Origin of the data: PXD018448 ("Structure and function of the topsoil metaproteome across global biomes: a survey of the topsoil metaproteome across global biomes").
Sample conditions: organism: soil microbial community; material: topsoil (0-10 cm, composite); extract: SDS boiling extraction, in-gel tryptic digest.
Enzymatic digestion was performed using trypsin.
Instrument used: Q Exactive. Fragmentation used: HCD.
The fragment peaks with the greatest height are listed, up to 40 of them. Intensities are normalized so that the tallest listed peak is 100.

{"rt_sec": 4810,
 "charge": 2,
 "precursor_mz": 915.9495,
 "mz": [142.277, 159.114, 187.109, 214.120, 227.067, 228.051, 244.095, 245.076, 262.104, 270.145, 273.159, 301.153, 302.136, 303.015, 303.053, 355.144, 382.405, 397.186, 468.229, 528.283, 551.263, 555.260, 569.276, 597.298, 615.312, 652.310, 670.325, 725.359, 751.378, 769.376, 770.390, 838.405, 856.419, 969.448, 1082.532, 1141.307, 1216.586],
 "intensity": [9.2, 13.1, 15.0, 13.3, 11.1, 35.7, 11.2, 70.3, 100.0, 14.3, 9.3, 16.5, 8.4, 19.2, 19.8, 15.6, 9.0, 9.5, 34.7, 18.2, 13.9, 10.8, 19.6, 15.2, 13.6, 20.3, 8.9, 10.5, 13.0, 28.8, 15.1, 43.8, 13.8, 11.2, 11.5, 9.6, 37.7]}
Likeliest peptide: SGGVGGLSPPC(cam)ITTVSVNE - fairly high, 90%
Mods: carbamidomethylation on C11; Theoretical neutral mass: 1829.8829 Da; Precursor error: +0.8 ppm; Specificity: one end was not made by the enzyme
Peaks accounted for: y2 = 262.104, y11 = 1216.586, b4 = 301.153, b7 = 528.283, b8 = 615.312, b11 = 969.448, b12 = 1082.532, y2-H2O = 244.095, y2-NH3 = 245.076, b6-H2O = 397.186, b8-H2O = 597.298, internal VS-CO = 159.114, internal VS = 187.109, internal VN = 214.120, internal PPC(cam) = 355.144, internal PPC(cam)I = 468.229, internal PPC(cam)IT = 569.276, internal PPC(cam)ITT = 670.325